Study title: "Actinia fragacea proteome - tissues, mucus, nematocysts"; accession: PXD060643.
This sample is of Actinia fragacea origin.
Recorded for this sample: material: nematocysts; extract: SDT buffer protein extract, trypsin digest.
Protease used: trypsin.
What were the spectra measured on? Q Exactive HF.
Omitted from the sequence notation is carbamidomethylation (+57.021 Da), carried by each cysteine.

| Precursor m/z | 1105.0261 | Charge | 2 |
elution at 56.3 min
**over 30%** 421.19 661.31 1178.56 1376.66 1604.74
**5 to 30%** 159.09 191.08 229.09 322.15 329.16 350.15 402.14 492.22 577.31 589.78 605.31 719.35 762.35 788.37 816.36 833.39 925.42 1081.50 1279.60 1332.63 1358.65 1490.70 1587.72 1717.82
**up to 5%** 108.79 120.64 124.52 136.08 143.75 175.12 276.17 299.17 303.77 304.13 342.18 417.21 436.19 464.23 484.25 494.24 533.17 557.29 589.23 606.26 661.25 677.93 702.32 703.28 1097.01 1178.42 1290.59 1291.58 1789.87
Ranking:
* YWAAINNPTPGVYTPQCTR	confident, 99%
Elemental formula: C99H145N27O29S
Calculated monoisotopic mass: 2208.0422 Da
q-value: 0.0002
Protein match: Uncharacterized protein LOC116307005 (LOC116307005, A0A6P8J4T9)
Neutral mass: 2208.038 Da
Residues the ladder does not order: Y1-W2, G11-V12, P15-Q16
Explained peaks: 1376.66 (y12), 1178.56 (y10), 661.31 (y5), 421.19 (b3), 1604.74 (y14), 1490.70 (y13), 925.42 (y7), 492.22 (b4), 350.15 (b2), 762.35 (y6), 329.16 (WAA internal), 322.15 (a2), 1279.60 (y11), 816.36 (b7-NH3), 589.78 (y10++), 1717.82 (y15), 605.31 (b5), 1358.65 (y12-H2O), 159.09 (immonium W), 1587.72 (y14-NH3), 229.09 (NN internal), 719.35 (b6), 577.31 (a5), 833.39 (b7), 1081.50 (y9), 342.18 (INN internal), 276.17 (y2), 136.08 (immonium Y), 464.23 (a4), 175.12 (y1), 702.32 (b6-NH3), 299.17 (AIN internal), 417.21 (PGVY internal), 436.19 (y3)